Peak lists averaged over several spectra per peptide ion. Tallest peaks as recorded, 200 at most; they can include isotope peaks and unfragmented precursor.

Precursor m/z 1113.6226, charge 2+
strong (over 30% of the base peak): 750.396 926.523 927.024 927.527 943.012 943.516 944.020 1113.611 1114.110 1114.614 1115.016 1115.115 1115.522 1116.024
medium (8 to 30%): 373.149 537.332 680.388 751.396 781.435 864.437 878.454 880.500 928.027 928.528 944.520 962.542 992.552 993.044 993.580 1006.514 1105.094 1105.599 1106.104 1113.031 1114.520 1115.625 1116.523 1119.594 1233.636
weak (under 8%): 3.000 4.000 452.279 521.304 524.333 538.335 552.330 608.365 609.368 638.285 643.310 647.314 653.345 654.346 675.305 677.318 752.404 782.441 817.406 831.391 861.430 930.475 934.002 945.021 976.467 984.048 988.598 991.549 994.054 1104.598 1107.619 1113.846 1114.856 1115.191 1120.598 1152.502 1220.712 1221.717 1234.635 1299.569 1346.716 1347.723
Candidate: LEVPLQTVLNLQQPLEYTK, probability 99%
Modified residues: none
Elemental formula: C102H168N24O31
Calculated monoisotopic mass: 2225.2307 Da
Bonds covered: 12 of 18
Fragment annotation:
mz,ion
524.333,a5
552.330,b5
653.345,y5
654.346,y5 isotope
680.388,b6
750.396,y6
751.396,y6 isotope
752.404,y6 2nd isotope
781.435,b7
782.441,b7 isotope
861.430,y7-NH3
878.454,y7
880.500,b8
934.002,y16-H2O++
943.012,y16++
943.516,y16++ isotope
944.020,y16++ 2nd isotope
944.520,y16++ 3rd isotope
984.048,y17-NH3++
992.552,y17++
993.044,y17++ isotope
993.580,b9
1006.514,y8
1104.598,p-H2O++
1105.094,p-NH3++
1105.599,p-NH3++ isotope
1106.104,p-NH3++ 2nd isotope
1107.619,b10
1113.611,p++
1114.110,p++ isotope
1114.614,p++ 2nd isotope
1115.115,p++ 3rd isotope
1119.594,y9
1120.598,y9 isotope
1220.712,b11
1221.717,b11 isotope
1233.636,y10
1234.635,y10 isotope
1346.716,y11
1347.723,y11 isotope

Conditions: The sample material stems from Zea mays. Method used for fragmentation: CID.